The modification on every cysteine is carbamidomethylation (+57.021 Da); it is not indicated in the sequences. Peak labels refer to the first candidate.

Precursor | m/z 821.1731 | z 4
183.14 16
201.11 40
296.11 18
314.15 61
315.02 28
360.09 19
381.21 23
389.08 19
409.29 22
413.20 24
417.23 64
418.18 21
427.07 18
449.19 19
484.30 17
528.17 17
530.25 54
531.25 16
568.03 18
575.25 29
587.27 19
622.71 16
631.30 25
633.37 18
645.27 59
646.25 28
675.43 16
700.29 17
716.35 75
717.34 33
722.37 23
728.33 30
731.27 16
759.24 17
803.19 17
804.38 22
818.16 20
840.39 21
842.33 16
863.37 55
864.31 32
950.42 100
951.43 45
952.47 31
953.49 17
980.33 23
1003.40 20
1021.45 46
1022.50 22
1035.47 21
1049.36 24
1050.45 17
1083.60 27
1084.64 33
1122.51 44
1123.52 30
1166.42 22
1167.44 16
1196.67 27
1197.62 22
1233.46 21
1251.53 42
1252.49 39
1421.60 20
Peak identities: 360.09 -> y3, 417.23 -> y4, 530.25 -> y5, 645.27 -> y6, 716.35 -> y7, 863.37 -> y8, 950.42 -> y9, 1021.45 -> y10, 1122.51 -> y11, 1251.53 -> y12, 1421.60 -> y14, 201.11 -> b2, 314.15 -> b3, 427.07 -> b4, 1166.42 -> b23++, 1233.46 -> y12-H2O, 296.11 -> b3-H2O, 409.29 -> b4-H2O, 587.27 -> a6, 1003.40 -> b9 or y10-H2O, 418.18 -> y4 iso1, 531.25 -> y5 iso1, 646.25 -> y6 iso1, 717.34 -> y7 iso1, 864.31 -> y8 iso1, 951.43 -> y9 iso1, 1022.50 -> y10 iso1, 1123.52 -> y11 iso1, 1252.49 -> y12 iso1
Hits: {"EALISTFLQGTTQAISAQGLETASFADLGGQR": "good"}
Mods: none; Elemental formula: C142H229N39O50; Precursor mass error: +1.7 ppm; Explained intensity: 59%; Cleavages seen: 14 of 31; Source protein: Obscurin (OBSCN, Q5VST9); Location: 5480-5511; Neutral mass: 3280.663 Da

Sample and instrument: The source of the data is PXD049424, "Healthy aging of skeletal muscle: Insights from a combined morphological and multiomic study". Species sampled: Homo sapiens. Recorded for this sample: material: skeletal muscle biopsy; clinical group: healthy (no neuromuscular disorder); extract: whole tissue protein lysate, tryptic digest. Protein cleavage by trypsin. Acquisition: HCD on Orbitrap Fusion Lumos. Fragment m/z values are accurate only to about 0.5.